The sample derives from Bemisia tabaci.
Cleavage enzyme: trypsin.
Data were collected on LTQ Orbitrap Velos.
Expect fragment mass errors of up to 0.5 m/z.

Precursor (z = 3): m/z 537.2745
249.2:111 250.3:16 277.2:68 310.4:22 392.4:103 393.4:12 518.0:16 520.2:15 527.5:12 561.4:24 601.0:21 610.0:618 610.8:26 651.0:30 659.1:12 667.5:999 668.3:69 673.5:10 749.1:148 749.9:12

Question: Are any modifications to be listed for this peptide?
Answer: No, none to report.

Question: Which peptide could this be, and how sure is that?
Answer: LYDPSPEIQKEYK
Confidence in the match: 99%

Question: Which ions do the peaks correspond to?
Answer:
667.5  y11^2+
610.0  y10^2+
749.1  y12^2+
249.2  a2
392.4  b3
277.2  b2
651.0  b11^2+
561.4  y9^2+
310.4  y2
601.0  y10-H2O^2+
393.4  b3 M+1
673.5  b6

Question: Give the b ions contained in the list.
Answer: b2, b3, b6 and b11.